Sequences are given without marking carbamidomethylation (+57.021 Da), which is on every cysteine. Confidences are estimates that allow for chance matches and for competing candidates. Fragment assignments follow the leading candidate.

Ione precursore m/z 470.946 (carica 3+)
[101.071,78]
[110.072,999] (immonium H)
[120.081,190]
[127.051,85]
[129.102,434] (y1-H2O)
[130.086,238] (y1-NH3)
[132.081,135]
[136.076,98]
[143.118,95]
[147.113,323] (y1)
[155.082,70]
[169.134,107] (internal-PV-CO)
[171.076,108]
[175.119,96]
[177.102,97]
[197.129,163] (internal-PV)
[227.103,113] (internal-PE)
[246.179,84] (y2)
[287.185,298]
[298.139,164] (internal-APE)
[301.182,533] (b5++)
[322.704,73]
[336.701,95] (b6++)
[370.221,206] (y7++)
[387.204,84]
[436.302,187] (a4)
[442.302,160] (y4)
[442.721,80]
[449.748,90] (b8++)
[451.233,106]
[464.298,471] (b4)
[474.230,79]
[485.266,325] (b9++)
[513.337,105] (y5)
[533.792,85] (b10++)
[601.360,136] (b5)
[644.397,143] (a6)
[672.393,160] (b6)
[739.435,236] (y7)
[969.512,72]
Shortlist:
1. RPPLHAPEAPVVK	0.99
PTMs: none; Elemental formula: C65H107N19O16; Cleavages seen: 8 of 12; Measured neutral mass: 1409.816 Da; Order not shown by the fragments: R1-L4, P7-E8

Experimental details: This one is from Sus scrofa domesticus. Recorded for this sample: material: decellularized heart extracellular matrix hydrogel. The proteins had been digested by trypsin. Run on Q Exactive HF, fragmented with HCD.